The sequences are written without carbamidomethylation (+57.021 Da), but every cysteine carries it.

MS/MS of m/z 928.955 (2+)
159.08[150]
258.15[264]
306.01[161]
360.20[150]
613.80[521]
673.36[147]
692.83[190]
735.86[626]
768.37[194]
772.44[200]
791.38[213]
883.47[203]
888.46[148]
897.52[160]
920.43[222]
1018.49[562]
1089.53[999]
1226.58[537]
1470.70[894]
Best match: SAVEPFHAMDVLAEANR
Confidence in the match: firm, 99%
Other contenders: -
PTMs: none | Elemental formula: C80H125N23O26S | Matched intensity: 87% | Cleavages seen: 9 of 16 | Protein: aspartate transaminase (BruAb1_0922, Q57DJ8) | Location: 8-24 | Order taken from the database: S1-A2, P5-F6, M9-D10, L12-E14, A15-R17
Peak assignments: [(360.20, "y3"), (673.36, "y6"), (772.44, "y7"), (1018.49, "y9"), (1089.53, "y10"), (1226.58, "y11"), (613.80, "y11²⁺"), (1470.70, "y13"), (735.86, "y13²⁺"), (159.08, "b2"), (258.15, "b3"), (768.37, "b7"), (791.38, "y14-H2O²⁺"), (920.43, "precursor-NH3²⁺")]

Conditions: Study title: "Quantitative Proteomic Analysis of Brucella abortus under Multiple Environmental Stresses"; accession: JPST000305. The material is from Brucella abortus. Experimental condition: strain: 104-M; material: cells. Peptides were generated by digestion with trypsin. For these measurements the instrument was Q Exactive.